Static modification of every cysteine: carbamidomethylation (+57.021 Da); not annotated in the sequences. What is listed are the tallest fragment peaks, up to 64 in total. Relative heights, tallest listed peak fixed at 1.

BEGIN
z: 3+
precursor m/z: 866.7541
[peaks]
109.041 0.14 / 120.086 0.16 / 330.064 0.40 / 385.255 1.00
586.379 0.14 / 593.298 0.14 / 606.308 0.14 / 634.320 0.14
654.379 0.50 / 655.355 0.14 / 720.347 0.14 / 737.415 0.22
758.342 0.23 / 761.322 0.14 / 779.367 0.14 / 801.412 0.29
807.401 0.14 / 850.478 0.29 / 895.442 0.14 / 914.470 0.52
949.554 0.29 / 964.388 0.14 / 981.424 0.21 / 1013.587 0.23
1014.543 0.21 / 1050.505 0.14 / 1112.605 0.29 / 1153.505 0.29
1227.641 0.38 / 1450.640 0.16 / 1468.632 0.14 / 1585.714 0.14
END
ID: ATPHINAEM(ox)GDFADVVLM(ox)PGDPLR
Probability: 90%
Molecular formula: C112H176N30O37S2; Matched intensity: 41%; Cleavages seen: 7 of 23; Protein match: Purine nucleoside phosphorylase DeoD-type (deoD, P0ABP9); Protein positions: 2-25; Species: Escherichia coli; Measured neutral mass: 2597.240 Da; Residues whose order the peaks leave open: A1-N6, A7-D11, F12-A13, L17-D21, P22-R24
Peak labels:
385.255 → y3
914.470 → y8
1112.605 → y10
1227.641 → y11
634.320 → b6
1153.505 → b11
1585.714 → b15
850.478 → y8-CH4SO
1468.632 → b14-H2O

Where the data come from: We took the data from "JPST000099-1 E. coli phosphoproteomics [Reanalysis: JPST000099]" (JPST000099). The sample material stems from Escherichia coli. Conditions of this sample: extract: phosphopeptide enrichment. The digestion used trypsin. The peptides were measured on TripleTOF 5600.